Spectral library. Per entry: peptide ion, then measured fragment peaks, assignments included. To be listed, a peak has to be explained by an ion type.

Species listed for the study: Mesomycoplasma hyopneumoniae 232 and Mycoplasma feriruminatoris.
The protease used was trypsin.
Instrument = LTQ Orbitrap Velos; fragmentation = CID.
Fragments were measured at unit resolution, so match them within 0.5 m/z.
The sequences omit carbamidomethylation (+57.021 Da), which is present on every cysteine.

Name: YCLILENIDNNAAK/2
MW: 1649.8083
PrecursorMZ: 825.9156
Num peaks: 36
324.1 18 b2
437.2 38 b3
438.2 5 b3 isotope
500.3 5 y5-NH3
517.3 10 y5
522.3 10 a4
550.3 20 b4
615.4 4 y6-NH3
632.4 40 y6
633.3 6 y6 isotope
635.4 7 a5
663.4 11 b5
664.3 3 b5 isotope
745.4 19 y7
746.5 6 y7 isotope
764.5 5 a6
774.5 4 b6-H2O
792.5 14 b6
793.4 5 b6 isotope
859.5 63 y8
860.5 14 y8 isotope
889.5 7 b7-NH3
906.5 5 b7
970.5 9 y9-H2O
988.5 74 y9
989.5 22 y9 isotope
1019.6 16 b8
1020.6 6 b8 isotope
1084.6 7 y10-NH3
1101.6 100 y10
1102.6 29 y10 isotope
1214.7 29 y11
1215.6 12 y11 isotope
1327.8 24 y12
1328.8 10 y12 isotope
1433.8 4 b12
Confidence: very high, 99%

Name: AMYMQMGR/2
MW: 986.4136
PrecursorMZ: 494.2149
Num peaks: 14
175.1 14 y1 or a2
203.0 14 b2
232.1 7 y2
363.2 19 y3
366.2 22 b3
367.2 3 b3 isotope
393.3 64 y6 2+
458.6 11 y7 2+
622.3 46 y5
623.3 7 y5 isotope
625.3 6 b5
756.3 5 b6
785.4 100 y6
786.4 20 y6 isotope
Confidence: very high, 99%

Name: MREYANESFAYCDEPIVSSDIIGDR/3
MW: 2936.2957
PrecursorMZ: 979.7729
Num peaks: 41
347.1 9 y3
460.2 9 y4
573.4 20 y5
586.5 27 y11 2+
651.3 4 b5
688.4 7 y6
765.3 5 b6
775.4 23 y7
776.5 9 y7 isotope
788.6 6 y14 2+
819.6 9 b13 2+
862.5 100 y8
863.5 36 y8 isotope
870.1 10 y15 2+
875.1 8 b14-H2O 2+
884.1 19 b14 2+
894.5 13 b7
932.7 7 b15 2+
943.5 6 y9-H2O
1038.7 16 b17 2+
1074.7 9 y10
1075.7 7 y10 isotope
1128.5 21 b9
1129.6 13 b9 isotope
1171.7 91 y11
1172.7 47 y11 isotope
1183.3 7 b20 2+
1199.6 24 b10
1200.5 10 b10 isotope
1296.5 12 b22 2+
1300.8 7 y12
1301.8 7 y12 isotope
1362.6 18 b11
1363.6 12 b11 isotope
1415.8 10 y13
1416.8 7 y13 isotope
1575.8 9 y14
1637.8 4 b13
1638.8 5 b13 isotope
1766.8 16 b14
1767.8 16 b14 isotope
Confidence: very high, 99%